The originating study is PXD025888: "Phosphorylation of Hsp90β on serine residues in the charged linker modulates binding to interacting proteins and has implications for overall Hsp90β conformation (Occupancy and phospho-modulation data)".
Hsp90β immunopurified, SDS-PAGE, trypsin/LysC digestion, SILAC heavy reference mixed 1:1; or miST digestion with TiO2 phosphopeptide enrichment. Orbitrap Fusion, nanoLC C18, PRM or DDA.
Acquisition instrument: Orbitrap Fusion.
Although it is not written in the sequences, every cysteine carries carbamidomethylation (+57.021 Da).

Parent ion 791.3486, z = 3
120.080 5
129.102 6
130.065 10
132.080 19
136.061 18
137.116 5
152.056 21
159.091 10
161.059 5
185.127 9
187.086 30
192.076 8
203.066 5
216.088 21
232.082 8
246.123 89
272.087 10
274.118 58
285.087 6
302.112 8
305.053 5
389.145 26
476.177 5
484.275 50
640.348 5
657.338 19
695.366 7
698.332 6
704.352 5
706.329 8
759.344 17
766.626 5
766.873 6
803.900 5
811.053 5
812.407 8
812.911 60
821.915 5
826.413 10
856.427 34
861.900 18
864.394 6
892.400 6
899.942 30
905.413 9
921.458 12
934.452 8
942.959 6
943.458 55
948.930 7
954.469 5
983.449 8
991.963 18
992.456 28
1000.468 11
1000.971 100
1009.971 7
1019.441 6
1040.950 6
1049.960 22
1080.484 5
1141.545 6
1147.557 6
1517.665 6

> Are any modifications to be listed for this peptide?
Yes, the peptide bears a heavy SILAC label on R10, phosphorylation on S17 and a heavy SILAC label on R21.

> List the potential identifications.
SWDSSSPVDR(+10.01)PEPEAAS(+79.97)PTTR(+10.01)
Confidence: high, 99%

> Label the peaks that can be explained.
- y19-H3PO4^2+, 1000.971
- a2, 246.123
- y15-H3PO4^2+, 812.911
- b2, 274.118
- y18-H3PO4^2+, 943.458
- y4, 484.275
- y16-H3PO4^2+, 856.427
- y17-H3PO4^2+, 899.942
- y18^2+, 992.456
- b3, 389.145
- y19^2+, 1049.960
- y12-H3PO4^2+, 657.338
- y15^2+, 861.900
- y9-H3PO4, 921.458
- imm(W), 159.091
- y1, 185.127
- y16^2+, 905.413
- y12^2+, 706.329
- y18-H2O^2+, 983.449
- internal-WD, 302.112
- y17^2+, 948.930
- y7-H3PO4, 695.366
- y9, 1019.441
- y11-H3PO4, 1147.557
- y19-H2O^2+, 1040.950
- b4, 476.177
- internal-PVDR(+10.01)PE, 704.352
- internal-DS, 203.066

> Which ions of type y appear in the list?
y1, y4, y9, y12, y15, y16, y17, y18 and y19.

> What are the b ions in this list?
b2, b3 and b4.

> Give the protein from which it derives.
Zinc finger C3HC-type protein 1 (ZC3HC1, Q86WB0), residues 354 to 374.